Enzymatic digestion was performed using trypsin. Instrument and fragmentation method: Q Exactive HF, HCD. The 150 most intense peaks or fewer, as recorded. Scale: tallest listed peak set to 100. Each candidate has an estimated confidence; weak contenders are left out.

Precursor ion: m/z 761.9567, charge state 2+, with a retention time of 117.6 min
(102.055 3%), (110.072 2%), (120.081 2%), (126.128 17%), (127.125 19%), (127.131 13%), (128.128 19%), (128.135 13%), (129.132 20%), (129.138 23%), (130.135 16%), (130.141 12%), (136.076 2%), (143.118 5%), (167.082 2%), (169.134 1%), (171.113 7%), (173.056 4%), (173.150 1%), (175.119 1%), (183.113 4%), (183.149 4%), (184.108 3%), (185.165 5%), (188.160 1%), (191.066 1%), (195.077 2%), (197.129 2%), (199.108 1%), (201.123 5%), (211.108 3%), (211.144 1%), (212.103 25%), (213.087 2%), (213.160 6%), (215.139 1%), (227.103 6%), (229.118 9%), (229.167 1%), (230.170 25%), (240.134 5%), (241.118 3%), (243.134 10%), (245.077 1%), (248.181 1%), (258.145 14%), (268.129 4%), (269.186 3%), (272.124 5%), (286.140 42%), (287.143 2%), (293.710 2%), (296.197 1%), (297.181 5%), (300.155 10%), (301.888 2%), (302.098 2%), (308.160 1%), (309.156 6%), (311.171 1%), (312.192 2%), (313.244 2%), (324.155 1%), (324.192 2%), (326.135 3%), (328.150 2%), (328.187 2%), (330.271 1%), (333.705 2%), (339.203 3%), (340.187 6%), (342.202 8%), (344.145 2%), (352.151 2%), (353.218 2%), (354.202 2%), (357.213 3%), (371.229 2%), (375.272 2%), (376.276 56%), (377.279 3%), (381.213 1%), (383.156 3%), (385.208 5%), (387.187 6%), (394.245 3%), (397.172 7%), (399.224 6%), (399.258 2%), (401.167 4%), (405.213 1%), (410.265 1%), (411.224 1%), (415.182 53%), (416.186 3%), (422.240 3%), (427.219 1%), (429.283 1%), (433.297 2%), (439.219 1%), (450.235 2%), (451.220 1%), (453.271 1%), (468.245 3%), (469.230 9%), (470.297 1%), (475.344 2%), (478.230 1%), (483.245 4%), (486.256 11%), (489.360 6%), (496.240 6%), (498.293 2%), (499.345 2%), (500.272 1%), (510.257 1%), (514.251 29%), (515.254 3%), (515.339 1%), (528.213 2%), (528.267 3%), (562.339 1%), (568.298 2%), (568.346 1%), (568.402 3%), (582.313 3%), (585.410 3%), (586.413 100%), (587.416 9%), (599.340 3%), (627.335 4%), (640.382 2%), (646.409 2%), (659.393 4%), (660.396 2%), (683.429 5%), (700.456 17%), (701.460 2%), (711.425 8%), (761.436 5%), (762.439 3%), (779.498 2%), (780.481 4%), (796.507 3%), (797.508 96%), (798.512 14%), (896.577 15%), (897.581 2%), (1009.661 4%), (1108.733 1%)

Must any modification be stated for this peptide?
Yes, the peptide carries a TMT 6/10/11-plex tag on K12.

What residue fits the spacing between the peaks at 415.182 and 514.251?
The gap equals 99.069 and corresponds to valine (V), which has a residue mass of 99.068.

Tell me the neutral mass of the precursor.
1521.899 Da, i.e. (m/z − 1.00728) × 2.

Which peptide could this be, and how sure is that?
DGLEVIVPNPIK(tmt)
Estimated confidence: 99%
Runners-up: none

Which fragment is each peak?
376.276 y1 +K(tmt), 489.360 y2 +I, 586.413 y3 +P, 700.456 y4 +N, 797.508 y5 +P, 896.577 y6 +V, 1009.661 y7 +I, 1108.733 y8 +V, 173.056 b2 +DG, 286.140 b3 +L, 415.182 b4 +E, 514.251 b5 +V, 627.335 b6 +I, 568.402 y3-H2O, 683.429 y4-NH3, 780.481 y5-NH3, 268.129 b3-H2O, 397.172 b4-H2O, 496.240 b5-H2O, 258.145 a3, 387.187 a4, 486.256 a5, 599.340 a6, 143.118 int GL-CO, 169.134 int VP-CO, 171.113 int GL, 183.149 int PI-CO, 184.108 int PN-CO, 185.165 int VI-CO, 197.129 int VP, 201.123 int EV-CO, 211.108 int EV-H2O, 211.144 int PI, 212.103 int PN, 213.160 int VI, 215.139 int LE-CO, 229.118 int EV, 243.134 int LE, 300.155 int GLE, 309.156 int PNP, 311.171 int VPN, 324.192 int LEV-H2O, 342.202 int LEV, 399.224 int GLEV, 422.240 int PNPI, 102.055 imm. E, 230.170 whole tag, 126.128 reporter, 127.125 reporter, 127.131 reporter, 128.128 reporter, 128.135 reporter, 129.132 reporter, 129.138 reporter, 130.135 reporter, 130.141 reporter, 287.143 b3 M+1, 377.279 y1 M+1, 416.186 b4 M+1, 515.254 b5 M+1, 587.416 y3 M+1, 701.460 y4 M+1, 798.512 y5 M+1, 897.581 y6 M+1

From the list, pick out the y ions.
y1, y2, y3, y4, y5, y6, y7 and y8.

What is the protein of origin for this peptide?
Titin (Ttn, A2ASS6), residues 15191 to 15202.